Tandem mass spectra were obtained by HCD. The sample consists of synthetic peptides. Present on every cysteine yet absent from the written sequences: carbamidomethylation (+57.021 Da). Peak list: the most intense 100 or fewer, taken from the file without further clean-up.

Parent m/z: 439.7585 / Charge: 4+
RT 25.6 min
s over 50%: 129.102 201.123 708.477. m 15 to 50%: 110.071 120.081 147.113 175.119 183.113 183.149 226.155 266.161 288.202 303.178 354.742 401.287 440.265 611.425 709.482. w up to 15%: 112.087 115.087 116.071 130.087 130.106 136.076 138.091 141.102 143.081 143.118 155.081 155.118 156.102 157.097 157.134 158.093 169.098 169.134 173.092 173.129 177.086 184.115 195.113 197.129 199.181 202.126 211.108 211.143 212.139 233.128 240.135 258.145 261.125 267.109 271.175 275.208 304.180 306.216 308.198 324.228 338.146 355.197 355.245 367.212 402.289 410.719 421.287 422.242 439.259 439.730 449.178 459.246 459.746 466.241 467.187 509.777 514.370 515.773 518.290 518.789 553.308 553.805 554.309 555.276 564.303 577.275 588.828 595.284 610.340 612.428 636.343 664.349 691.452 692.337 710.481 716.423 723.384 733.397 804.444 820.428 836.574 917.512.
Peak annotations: 708.48 [y6] | 201.12 [a2] | 175.12 [y1] | 401.29 [y3] | 611.43 [y5] | 110.07 [Imm-H] | 709.48 [y6 isotope] | 288.20 [y2] | 354.74 [y6(2+)] | 355.20 [int PKE] | 514.37 [y4] | 612.43 [y5 isotope] | 306.22 [y5(2+)] | 692.34 [int PKEAEH] | 402.29 [y3 isotope] | 271.18 [y2-NH3] | 355.25 [y6(2+) isotope] | 158.09 [y1-NH3] | 211.11 [b2-H2O] | 555.28 [int PKEAE] | 836.57 [y7] | 202.13 [a2 isotope] | 338.15 [int AEH] | 467.19 [int EAEH] | 515.77 [b9-H2O(2+)] | 112.09 [Imm-R-NH3] | 691.45 [y6-NH3] | 466.24 [int AEHK] | 308.20 [int PPL] | 324.23 [int PLL] | 710.48 [y6 2nd isotope]
Match: EVPKEAEHKPPLLIR
Reliability: 99%
Also possible: none found
Modifications: none
Formula: C80H134N22O22
Monoisotopic mass: 1755.0043 Da
Mass error: +0.3 ppm
Measured neutral mass: 1755.005 Da
Stretches of unproven order: E1-H8